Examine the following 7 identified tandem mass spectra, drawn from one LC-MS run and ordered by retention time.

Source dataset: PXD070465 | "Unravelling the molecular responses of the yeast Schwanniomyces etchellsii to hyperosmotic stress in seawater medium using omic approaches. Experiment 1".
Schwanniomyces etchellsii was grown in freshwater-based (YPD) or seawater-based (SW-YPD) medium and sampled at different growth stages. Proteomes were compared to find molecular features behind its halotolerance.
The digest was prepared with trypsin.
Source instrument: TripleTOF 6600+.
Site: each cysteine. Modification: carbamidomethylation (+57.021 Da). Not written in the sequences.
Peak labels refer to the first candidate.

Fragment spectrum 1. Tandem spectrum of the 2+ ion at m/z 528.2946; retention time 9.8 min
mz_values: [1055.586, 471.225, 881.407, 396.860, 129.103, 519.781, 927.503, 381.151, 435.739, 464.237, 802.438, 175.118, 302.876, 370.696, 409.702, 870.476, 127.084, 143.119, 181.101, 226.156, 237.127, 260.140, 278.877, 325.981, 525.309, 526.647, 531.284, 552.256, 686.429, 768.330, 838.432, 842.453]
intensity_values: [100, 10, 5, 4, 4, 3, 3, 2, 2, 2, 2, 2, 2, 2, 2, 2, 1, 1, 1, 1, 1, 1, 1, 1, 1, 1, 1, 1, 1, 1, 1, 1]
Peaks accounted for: 175.12 y1, 531.28 y4, 870.48 y7, 435.74 y7++, 927.50 y8, 525.31 b5, 519.78 parent-NH3++, 1055.59 parent
Peptide call: KGPLEENLR (probable)
Mass error: -2.3 ppm
Intensity explained: 70%
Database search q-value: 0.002
Neutral mass: 1054.575 Da

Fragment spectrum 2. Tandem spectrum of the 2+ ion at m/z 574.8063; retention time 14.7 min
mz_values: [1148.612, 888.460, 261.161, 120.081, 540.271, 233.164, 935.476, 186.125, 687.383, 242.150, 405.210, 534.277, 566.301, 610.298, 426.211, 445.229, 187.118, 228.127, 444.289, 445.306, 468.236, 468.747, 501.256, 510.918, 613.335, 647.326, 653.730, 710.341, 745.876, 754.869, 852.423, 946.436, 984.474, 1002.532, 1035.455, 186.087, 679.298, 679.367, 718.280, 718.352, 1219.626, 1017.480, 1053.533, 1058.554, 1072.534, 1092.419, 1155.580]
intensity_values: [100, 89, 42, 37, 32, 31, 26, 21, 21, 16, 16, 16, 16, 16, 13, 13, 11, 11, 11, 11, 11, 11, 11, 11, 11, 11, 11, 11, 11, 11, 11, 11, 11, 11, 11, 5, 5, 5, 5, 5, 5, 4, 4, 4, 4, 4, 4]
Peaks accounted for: 444.29 y4, 687.38 y6, 888.46 y8, 261.16 b2, 233.16 a2, 566.30 parent-NH3++, 1148.61 parent, 120.08 imm F
Peptide call: FLNSNEVAVR (probable)
Mass error: -0.5 ppm
Intensity explained: 45%
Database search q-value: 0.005
Neutral mass: 1147.598 Da

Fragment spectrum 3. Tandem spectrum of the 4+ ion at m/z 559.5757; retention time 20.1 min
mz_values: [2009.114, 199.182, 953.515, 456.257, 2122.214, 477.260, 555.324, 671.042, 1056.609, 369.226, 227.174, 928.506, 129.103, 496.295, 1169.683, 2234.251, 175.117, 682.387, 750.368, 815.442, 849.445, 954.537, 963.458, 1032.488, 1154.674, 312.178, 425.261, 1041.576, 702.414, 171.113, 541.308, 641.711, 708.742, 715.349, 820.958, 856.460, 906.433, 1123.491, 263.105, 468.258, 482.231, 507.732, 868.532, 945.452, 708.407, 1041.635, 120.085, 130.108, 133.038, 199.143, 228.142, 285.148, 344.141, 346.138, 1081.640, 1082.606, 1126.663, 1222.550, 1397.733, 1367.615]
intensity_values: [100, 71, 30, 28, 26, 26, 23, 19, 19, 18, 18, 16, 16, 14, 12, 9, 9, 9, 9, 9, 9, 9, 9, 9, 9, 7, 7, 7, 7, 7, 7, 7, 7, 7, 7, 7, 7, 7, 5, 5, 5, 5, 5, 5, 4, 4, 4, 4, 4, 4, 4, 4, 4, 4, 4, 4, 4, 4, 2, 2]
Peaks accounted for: 175.12 y1, 312.18 y2, 425.26 y3, 496.30 y4, 682.39 y6, 228.14 y6+++, 856.46 y8, 953.52 y9, 477.26 y9++, 541.31 y10++, 2009.11 y18, 2122.21 y19, 227.17 b2, 928.51 b8, 1041.58 b9, 1154.67 b10, 820.96 b15++, 468.26 y9-H2O++, 199.18 a2, 555.32 parent-NH3++++, 171.11 internal VA
Peptide call: ILSTLDRELLKPSSSVALHR (secure)
Mass error: -0.4 ppm
Intensity explained: 58%
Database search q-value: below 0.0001
Neutral mass: 2234.274 Da

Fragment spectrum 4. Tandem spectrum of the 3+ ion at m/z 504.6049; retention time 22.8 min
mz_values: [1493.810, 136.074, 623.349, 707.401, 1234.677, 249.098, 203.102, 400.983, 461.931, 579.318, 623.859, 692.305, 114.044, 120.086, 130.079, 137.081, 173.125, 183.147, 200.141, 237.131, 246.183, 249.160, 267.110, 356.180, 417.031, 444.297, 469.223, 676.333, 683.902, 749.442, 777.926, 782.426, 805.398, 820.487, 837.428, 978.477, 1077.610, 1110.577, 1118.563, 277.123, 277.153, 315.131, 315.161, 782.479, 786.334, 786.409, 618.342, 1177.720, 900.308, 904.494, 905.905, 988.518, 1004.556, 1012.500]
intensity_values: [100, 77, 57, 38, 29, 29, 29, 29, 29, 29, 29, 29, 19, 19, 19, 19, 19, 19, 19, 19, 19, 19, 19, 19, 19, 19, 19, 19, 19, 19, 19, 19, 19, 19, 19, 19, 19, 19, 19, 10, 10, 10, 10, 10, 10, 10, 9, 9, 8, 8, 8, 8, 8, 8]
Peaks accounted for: 579.32 y5, 707.40 y6, 820.49 y7, 1077.61 y9, 623.35 y11++, 267.11 b2, 692.31 b6, 805.40 b7, 249.10 b2-H2O
Peptide call: EHAPWALKDFGIK (probable)
Mass error: -0.2 ppm
Intensity explained: 22%
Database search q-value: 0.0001
Neutral mass: 1510.793 Da

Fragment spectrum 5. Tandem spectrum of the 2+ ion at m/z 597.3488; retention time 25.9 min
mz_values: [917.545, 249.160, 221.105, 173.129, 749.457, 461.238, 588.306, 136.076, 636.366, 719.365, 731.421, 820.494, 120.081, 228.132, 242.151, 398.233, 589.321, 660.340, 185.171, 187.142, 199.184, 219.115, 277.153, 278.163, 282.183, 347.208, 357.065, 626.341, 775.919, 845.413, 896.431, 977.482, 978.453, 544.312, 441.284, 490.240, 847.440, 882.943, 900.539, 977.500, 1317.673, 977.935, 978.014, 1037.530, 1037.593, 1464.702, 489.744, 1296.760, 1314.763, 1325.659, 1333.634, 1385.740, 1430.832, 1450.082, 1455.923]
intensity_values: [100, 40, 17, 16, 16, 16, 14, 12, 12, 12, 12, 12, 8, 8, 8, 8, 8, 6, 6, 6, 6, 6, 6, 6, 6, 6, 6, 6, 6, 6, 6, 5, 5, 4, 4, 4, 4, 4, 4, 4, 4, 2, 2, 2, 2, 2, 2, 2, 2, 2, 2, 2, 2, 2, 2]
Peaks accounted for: 636.37 y5, 749.46 y6, 820.49 y7, 917.55 y8, 277.15 b2, 249.16 a2, 228.13 internal LN, 282.18 internal IPA, 544.31 internal PAIYV, 136.08 imm Y
Peptide call: YIPAIYVLNK (probable)
Mass error: -2.1 ppm
Intensity explained: 46%
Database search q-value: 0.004
Neutral mass: 1192.683 Da

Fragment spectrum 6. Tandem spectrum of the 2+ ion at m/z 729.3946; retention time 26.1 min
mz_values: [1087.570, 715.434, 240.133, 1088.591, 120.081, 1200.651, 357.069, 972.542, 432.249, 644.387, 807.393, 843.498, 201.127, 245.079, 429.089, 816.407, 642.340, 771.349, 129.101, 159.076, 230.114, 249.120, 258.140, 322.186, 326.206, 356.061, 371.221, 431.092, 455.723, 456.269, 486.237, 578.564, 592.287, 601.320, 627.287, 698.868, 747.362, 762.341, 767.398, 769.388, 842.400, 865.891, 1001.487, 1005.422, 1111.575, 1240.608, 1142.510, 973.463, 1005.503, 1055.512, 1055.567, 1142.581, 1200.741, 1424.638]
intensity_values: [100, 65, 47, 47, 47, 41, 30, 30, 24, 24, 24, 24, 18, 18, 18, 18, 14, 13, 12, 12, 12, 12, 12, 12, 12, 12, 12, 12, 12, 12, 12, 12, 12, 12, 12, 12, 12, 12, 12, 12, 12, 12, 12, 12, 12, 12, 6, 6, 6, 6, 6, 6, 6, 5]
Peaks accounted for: 432.25 y4, 644.39 y6, 715.43 y7, 843.50 y8, 972.54 y9, 1087.57 y10, 1200.65 y11, 159.08 b2, 258.14 b3, 129.10 y1-H2O, 240.13 b3-H2O
Peptide call: GTVIDEQALVDGLK (secure)
Mass error: -1.8 ppm
Intensity explained: 40%
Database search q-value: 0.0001
Neutral mass: 1456.775 Da

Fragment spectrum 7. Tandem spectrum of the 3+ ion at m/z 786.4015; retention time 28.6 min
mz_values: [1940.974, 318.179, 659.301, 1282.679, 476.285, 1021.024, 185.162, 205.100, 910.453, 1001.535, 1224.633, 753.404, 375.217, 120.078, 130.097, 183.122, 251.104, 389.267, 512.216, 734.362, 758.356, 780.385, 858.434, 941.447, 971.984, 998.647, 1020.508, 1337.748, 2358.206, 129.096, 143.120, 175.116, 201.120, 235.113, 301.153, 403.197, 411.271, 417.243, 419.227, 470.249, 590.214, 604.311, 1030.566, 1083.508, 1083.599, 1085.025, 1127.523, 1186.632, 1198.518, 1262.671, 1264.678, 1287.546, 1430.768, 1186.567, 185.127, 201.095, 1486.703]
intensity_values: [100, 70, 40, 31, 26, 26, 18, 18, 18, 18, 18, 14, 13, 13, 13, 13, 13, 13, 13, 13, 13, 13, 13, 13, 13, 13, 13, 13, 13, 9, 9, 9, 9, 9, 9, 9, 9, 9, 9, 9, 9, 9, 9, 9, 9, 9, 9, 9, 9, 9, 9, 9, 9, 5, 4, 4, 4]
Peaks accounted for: 175.12 y1, 1282.68 y11, 1940.97 y16, 1020.51 y17++, 205.10 b2, 318.18 b3, 417.24 b4, 1486.70 b13, 1264.68 y11-H2O, 910.45 b8-H2O, 1083.51 b19-NH3++, 780.39 parent-H2O+++, 120.08 imm F
Peptide call: GFIVPNYHFPANEQNVEILR (probable)
Mass error: -5.8 ppm
Intensity explained: 37%
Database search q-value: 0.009
Neutral mass: 2356.183 Da